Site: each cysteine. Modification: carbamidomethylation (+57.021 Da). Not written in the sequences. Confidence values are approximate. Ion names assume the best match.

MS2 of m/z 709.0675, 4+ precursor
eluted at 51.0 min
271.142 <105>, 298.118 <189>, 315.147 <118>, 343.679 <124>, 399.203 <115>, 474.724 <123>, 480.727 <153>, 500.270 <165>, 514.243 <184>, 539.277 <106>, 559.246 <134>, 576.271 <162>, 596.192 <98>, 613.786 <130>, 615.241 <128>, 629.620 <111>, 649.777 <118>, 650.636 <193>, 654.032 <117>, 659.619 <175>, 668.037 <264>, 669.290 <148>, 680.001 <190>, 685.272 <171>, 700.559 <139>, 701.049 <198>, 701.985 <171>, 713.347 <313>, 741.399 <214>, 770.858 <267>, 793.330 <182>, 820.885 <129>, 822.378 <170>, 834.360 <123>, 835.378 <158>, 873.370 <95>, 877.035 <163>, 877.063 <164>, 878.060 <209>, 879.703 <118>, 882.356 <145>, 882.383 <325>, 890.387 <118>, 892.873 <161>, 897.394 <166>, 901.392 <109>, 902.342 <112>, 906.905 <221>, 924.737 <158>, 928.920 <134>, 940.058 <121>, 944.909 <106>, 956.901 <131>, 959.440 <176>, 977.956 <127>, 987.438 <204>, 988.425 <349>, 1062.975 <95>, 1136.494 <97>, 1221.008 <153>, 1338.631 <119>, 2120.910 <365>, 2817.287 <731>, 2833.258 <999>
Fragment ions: 2833.258 (parent); 2120.910 (y17); 713.347 (b6); 770.858 (y12(2+)); 987.438 (y16(2+)); 298.118 (b2-NH3); 514.243 (y12(3+)); 959.440 (y7); 576.271 (y14(3+)); 1221.008 (b20-NH3(2+)); 928.920 (b16-H2O(2+)); 315.147 (b2); 399.203 (int. QGNV); 629.620 (y15(3+)); 539.277 (y4); 271.142 (int. GNV); 1062.975 (b18-NH3(2+))
Proposed peptides:
  WQQGNVFSCSVMHEALH[Oxidation]NH[Oxidation]YTQK | 35%

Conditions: Digestion: trypsin. Source instrument: Q Exactive.